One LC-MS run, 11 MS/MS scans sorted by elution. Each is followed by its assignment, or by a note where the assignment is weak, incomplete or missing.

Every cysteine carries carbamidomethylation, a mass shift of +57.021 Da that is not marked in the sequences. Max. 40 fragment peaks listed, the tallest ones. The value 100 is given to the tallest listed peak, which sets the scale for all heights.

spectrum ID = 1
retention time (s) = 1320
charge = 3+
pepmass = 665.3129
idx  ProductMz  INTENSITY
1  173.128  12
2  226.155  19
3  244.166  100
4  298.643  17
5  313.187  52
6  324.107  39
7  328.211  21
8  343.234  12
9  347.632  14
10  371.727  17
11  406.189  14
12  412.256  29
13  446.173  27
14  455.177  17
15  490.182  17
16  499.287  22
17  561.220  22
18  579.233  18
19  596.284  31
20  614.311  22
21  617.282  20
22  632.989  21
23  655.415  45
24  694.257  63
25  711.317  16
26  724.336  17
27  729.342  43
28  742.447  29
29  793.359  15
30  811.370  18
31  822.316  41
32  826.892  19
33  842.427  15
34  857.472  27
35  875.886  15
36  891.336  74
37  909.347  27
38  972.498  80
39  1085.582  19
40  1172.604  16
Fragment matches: y2 (244.17), y9 (972.50), b8-18 (891.34), b6 (694.26), int(PSK) (313.19), y6 (655.42), b7 (822.32), b2 (324.11), b6-98 (596.28), y7 (742.45), int(PSKV) (412.26), b8-18^2 (446.17), y8 (857.47), b8 (909.35), b5-18 (561.22), y6^2 (328.21), y2-18 (226.16), y10 (1085.58), b16-98^2 (826.89), b5 (579.23), b8-98 (811.37), b4-18 (490.18), b7-98 (724.34), b8^2 (455.18), y7^2 (371.73), b6-98^2 (298.64), b16^2 (875.89), b6^2 (347.63), b8-98^2 (406.19), y3 (343.23)
Top hit: RS(ph)PSADQSLDDSPSKVPK
How sure: very high, 98%

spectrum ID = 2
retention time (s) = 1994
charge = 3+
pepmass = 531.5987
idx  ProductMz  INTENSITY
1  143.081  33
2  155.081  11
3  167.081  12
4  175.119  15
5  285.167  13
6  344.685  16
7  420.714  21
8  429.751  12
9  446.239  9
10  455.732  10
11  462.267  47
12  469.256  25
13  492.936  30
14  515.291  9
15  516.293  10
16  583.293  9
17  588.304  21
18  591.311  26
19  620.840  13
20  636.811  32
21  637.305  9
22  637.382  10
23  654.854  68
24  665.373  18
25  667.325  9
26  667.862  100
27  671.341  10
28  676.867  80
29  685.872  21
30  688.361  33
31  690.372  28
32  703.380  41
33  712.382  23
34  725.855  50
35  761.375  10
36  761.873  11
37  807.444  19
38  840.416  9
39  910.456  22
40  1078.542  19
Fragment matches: y13-98^2 (676.87), y13^2 (725.86), y4 (462.27), y6 (688.36), b2 (143.08), y5 (591.31), y14-98^2 (712.38), b9-98 (807.44), y6^2 (344.69), y1 (175.12), int(GAR) (285.17), y14^2+i (761.87), y14^2 (761.38), y6-17 (671.34), b7 (637.38)
Top hit: AAGARPLTS(ph)PESLSR
How sure: low, 55%
Also possible: AAGARPLT(ph)SPESLSR (low, 45%)
The peaks do not settle the modification site.

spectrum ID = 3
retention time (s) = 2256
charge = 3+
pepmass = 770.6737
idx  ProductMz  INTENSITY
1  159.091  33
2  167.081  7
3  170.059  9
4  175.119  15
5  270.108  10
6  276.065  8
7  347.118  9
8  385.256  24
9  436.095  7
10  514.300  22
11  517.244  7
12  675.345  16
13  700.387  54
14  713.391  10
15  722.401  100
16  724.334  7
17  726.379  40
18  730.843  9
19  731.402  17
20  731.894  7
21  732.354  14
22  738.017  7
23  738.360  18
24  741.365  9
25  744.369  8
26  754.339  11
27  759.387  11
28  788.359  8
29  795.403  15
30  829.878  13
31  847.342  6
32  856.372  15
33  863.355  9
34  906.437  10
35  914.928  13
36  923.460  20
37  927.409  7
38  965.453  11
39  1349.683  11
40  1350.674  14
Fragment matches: y6 (726.38), Imm-W (159.09), y3 (385.26), y4 (514.30), y8-98 (923.46), y12-98^2 (675.35), y7-98 (795.40), y1 (175.12), y12-98 (1349.68), b6 (863.36), b2 (347.12), y12^2 (724.33), int(DCKL) (517.24), precursor-98^3 (738.02), y13-98^2 (731.89), int(CDC) (436.10)
Top hit: WCDCKLPNSKQS(ph)PDEPLR
How sure: very high, 99%

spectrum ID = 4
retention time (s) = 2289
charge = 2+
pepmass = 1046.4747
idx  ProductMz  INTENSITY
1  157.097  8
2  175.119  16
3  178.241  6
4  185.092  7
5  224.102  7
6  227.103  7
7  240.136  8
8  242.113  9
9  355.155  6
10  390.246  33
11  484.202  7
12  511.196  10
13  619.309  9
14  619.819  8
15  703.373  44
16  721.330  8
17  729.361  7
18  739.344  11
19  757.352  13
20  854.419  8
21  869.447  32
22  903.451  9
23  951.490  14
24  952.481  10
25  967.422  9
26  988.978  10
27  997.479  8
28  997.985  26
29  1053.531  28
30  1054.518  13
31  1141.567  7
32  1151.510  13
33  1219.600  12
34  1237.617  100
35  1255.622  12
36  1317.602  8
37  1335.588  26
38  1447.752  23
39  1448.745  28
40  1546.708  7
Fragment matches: y12-98 (1237.62), y6 (703.37), y3 (390.25), y8-98 (869.45), y14-98+i (1448.75), y10-98 (1053.53), y12 (1335.59), y14-98 (1447.75), y1 (175.12), b8 (757.35), y10 (1151.51), b8-18 (739.34), y12-98^2 (619.31), int(GPS) (242.11), y8 (967.42), y18-98^2 (903.45), precursor-98^2 (997.48), int(PS-28) (157.10), int(GPS-18) (224.10), int(PS) (185.09), a8 (729.36)
Top hit: MGPSSSPIPSPSPS(ph)PTDSKR
How sure: high, 90%

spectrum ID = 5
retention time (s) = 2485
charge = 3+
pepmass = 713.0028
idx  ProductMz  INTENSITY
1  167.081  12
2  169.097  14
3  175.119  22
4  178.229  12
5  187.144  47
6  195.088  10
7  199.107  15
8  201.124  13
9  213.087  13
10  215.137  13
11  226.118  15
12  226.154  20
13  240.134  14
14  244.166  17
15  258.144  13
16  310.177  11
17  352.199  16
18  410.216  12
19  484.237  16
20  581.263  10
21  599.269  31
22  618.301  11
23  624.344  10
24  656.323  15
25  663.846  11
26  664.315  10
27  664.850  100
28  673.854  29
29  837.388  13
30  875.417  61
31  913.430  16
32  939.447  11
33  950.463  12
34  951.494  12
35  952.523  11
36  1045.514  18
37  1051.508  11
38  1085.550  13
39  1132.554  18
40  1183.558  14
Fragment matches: y7 (875.42), a2 (187.14), y5 (599.27), y9 (1045.51), y10 (1132.55), y4 (484.24), b3 (352.20), y3^2 (199.11), int(SGI-18) (240.13), int(SGI) (258.14), b2 (215.14), int(HGSK) (410.22), y2 (310.18), b11-98 (1051.51), y5-18 (581.26), b6 (624.34)
Top hit: TIHGSKS(ph)VDSGIYLDSSYK
How sure: high, 85%
Also possible: TIHGS(ph)KSVDSGIYLDSSYK (very low, 5%); TIHGSKSVDS(ph)GIYLDSSYK (very low, 5%)
The peaks do not settle the modification site.

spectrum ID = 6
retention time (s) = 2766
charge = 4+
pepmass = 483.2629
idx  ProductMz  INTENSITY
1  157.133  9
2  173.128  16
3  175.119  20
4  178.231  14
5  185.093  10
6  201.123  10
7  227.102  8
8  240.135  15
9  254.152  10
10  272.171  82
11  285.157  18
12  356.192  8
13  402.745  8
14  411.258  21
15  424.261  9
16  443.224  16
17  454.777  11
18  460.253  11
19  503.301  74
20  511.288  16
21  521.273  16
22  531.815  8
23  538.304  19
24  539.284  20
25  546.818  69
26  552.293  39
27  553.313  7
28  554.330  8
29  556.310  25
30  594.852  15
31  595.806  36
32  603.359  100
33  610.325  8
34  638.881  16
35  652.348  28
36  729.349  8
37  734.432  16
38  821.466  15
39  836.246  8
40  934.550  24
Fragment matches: y11-98^2 (603.36), y2 (272.17), y9-98^2 (503.30), y10-98^2 (546.82), y9^2 (552.29), y10^2 (595.81), y11^2 (652.35), b6 (556.31), y7-98^2 (411.26), b6-17 (539.28), y1 (175.12), b6-18 (538.30), int(IGN) (285.16), int(SI-28) (173.13), y12-98^2 (638.88), b5 (443.22), y7^2 (460.25), y8-98^2 (454.78), int(SI) (201.12), int(SP) (185.09), b3-18 (254.15), int(GNIA) (356.19), b7-17 (610.33)
Top hit: ASIGNIALSPSPVRKS(ph)PR
How sure: very high, 98%

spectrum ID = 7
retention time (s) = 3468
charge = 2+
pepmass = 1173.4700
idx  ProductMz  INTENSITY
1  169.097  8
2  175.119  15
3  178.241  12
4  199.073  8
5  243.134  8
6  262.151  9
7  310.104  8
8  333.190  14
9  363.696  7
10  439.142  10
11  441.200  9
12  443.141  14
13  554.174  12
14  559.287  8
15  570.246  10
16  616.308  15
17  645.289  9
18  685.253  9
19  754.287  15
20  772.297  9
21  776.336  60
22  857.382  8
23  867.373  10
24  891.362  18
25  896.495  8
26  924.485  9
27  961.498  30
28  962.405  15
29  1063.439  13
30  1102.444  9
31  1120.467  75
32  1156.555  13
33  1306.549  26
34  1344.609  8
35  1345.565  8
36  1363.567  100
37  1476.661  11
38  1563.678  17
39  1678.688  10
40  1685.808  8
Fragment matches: y13 (1363.57), y11 (1120.47), y7 (776.34), y12 (1306.55), y8 (891.36), y15 (1563.68), y9 (962.41), y1 (175.12), y6 (616.31), y3 (333.19), y10 (1063.44), y14 (1476.66), y16 (1678.69), b5-98 (570.25), b4-98 (441.20), y2 (262.15), b7-98 (772.30), y11-18 (1102.44), y5 (559.29), y13-18 (1345.57), b2 (243.13)
Top hit: LES(ph)EEDSIGWGTADCGPEASR
How sure: very high, 98%

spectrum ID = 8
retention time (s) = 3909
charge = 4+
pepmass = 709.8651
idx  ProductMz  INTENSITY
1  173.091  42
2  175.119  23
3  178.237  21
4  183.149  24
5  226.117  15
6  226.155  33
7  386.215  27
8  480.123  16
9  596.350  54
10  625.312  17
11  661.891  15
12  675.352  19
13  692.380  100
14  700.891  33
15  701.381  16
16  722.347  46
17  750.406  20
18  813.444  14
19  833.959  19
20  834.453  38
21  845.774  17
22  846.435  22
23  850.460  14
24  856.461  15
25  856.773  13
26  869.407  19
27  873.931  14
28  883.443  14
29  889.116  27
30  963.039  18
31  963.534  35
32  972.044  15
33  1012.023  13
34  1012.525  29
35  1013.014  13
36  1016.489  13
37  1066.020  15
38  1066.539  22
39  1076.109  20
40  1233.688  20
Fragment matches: y5 (596.35), b2 (173.09), y18-98^2+i (963.53), y18^2+i (1012.53), y3 (386.22), y1 (175.12), y11 (1233.69), y18-98^2 (963.04), y23^3 (845.77), y18^2 (1012.02)
Top hit: TAEGTEPKPQGAIRS(ph)PQGLELPLPNR
How sure: high, 85%

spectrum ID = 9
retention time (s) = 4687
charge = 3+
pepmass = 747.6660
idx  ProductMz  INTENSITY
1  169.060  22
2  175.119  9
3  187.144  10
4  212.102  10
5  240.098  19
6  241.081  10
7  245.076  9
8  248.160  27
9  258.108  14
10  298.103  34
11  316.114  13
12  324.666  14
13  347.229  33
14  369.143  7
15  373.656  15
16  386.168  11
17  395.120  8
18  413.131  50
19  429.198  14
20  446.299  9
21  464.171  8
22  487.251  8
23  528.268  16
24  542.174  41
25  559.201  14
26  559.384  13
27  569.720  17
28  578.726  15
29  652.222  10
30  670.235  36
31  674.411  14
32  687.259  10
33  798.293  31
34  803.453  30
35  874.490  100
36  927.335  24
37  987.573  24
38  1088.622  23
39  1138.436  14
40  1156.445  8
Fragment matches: y8 (874.49), b4-98 (413.13), b5-98 (542.17), b6-98 (670.24), b3-98 (298.10), y3 (347.23), b7-98 (798.29), y7 (803.45), y2 (248.16), y9 (987.57), b8-98 (927.34), y10 (1088.62), b2-98 (169.06), int(EQ-18) (240.10), y6 (674.41), int(IAED) (429.20), int(EQ) (258.11), y5 (559.38), int(AED) (316.11), int(EQQ) (386.17), y4 (446.30), int(ED) (245.08), b10-98 (1156.45)
Top hit: (ac)-S(ph)GEDEQQEQTIAEDLVVTK
How sure: very high, 99%

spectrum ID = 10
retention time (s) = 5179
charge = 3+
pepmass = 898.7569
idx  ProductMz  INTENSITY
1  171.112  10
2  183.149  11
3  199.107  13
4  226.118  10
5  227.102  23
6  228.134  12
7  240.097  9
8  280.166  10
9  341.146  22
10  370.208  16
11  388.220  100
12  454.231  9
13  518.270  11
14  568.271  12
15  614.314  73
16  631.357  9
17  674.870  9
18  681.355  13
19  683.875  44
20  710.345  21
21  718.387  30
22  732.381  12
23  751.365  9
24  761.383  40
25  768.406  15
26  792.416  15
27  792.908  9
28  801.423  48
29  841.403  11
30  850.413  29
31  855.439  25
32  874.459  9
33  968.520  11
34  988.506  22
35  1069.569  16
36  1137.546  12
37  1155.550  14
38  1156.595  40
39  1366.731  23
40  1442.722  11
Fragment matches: y4 (388.22), y6 (614.31), y7 (761.38), y9 (988.51), int(PEN) (341.15), y4-18 (370.21), b14-98 (1155.55), int(PENLNL) (681.36), int(PENLN) (568.27), b3 (228.13), b2 (171.11), y8 (874.46), int(PENL) (454.23)
Top hit: AVGSMPTAGSAGS(ph)VPENLNLFPEPGSK
How sure: very low, 30%
Also possible: AVGS(ph)MPTAGSAGSVPENLNLFPEPGSK (very low, 25%); AVGSMPTAGS(ph)AGSVPENLNLFPEPGSK (very low, 15%); AVGSMPT(ph)AGSAGSVPENLNLFPEPGSK (very low, 15%)
The peaks do not settle the modification site.

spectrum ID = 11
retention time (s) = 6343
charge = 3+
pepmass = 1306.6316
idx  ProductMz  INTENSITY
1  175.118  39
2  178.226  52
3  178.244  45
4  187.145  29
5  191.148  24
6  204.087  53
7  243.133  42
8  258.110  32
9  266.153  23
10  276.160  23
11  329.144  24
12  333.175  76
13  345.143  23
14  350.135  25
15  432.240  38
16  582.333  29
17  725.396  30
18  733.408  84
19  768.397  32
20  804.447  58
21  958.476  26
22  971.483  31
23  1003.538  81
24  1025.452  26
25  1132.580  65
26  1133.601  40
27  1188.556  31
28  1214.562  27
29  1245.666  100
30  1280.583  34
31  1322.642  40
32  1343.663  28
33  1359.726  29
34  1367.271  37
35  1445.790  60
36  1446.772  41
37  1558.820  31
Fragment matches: y12 (1245.67), y7 (733.41), y10 (1003.54), y3 (333.18), y11 (1132.58), y14 (1445.79), y8 (804.45), int(LE) (243.13), y4 (432.24), b24^2 (1280.58), int(QE) (258.11), b3 (350.14), int(EAQ) (329.14), int(SQE) (345.14), y2 (276.16)
Top hit: DSFSQESS(ph)PSSPSDLAKLESTVLSILEAQASTLVGEK
How sure: very low, 25%
Also possible: DSFSQESSPSS(ph)PSDLAKLESTVLSILEAQASTLVGEK (very low, 25%); DSFSQES(ph)SPSSPSDLAKLESTVLSILEAQASTLVGEK (very low, 10%); DSFSQESSPS(ph)SPSDLAKLESTVLSILEAQASTLVGEK (very low, 10%)
The peaks do not settle the modification site.

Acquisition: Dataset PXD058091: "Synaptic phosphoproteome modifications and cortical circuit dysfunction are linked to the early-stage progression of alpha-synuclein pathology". organism=Mus musculus. Mice were injected in the cortex or striatum with mouse alpha-synuclein preformed fibrils (PFFs) or monomeric alpha-synuclein as control to model early synucleinopathy. Phosphoproteomics of sensorimotor cortex homogenates 3 months post-injection compares PFF- versus monomer-injected animals for each injection site. The sample: strain: C57; material: sensorimotor cortex homogenate; treatment: alpha-synuclein preformed fibrils; time: 3 months post-injection; extract: phosphopeptide enrichment (PolyMAC). Enzyme used for proteolysis: trypsin. For these measurements the instrument was Orbitrap Fusion Lumos and fragmentation was done by HCD.